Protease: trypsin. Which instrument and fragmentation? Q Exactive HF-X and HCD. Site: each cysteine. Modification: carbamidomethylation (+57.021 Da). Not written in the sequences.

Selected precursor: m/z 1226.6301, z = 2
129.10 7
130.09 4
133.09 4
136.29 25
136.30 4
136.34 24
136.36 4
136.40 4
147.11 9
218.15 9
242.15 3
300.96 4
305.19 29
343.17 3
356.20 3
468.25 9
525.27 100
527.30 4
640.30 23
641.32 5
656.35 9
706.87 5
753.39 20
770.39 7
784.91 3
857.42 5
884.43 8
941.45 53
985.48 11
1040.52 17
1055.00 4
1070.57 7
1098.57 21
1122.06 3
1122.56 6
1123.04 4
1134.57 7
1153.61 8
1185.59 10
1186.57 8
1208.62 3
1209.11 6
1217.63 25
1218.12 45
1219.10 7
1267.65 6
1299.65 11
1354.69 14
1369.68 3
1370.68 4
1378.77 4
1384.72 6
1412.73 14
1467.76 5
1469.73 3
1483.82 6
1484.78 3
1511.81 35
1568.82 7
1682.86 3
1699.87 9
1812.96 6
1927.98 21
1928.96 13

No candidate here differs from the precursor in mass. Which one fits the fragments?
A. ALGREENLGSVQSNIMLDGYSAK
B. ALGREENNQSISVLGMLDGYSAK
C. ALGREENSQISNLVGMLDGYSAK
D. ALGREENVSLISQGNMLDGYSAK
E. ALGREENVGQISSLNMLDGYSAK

Answer: C

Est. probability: 99%
Fragment matches:
* 147.11 = y1+
* 218.15 = y2+
* 305.19 = y3+
* 468.25 = y4+
* 525.27 = y5+
* 640.30 = y6+
* 753.39 = y7+
* 884.43 = y8+
* 941.45 = y9+
* 1040.52 = y10+
* 1153.61 = y11+
* 1267.65 = y12+
* 1354.69 = y13+
* 1467.76 = y14+
* 1682.86 = y16+
* 1134.57 = y21++
* 242.15 = b3+
* 527.30 = b5+
* 656.35 = b6+
* 770.39 = b7+
* 857.42 = b8+
* 985.48 = b9+
* 1098.57 = b10+
* 1299.65 = b12+
* 1412.73 = b13+
* 706.87 = b13++
* 1511.81 = b14+
* 1568.82 = b15+
* 784.91 = b15++
* 1699.87 = b16+
* 1812.96 = b17+
* 1927.98 = b18+
* 129.10 = y1-H2O+
* 130.09 = y1-NH3+
* 641.32 = b12-H2O++
* 1070.57 = a10+
* 1218.12 = prec-NH3++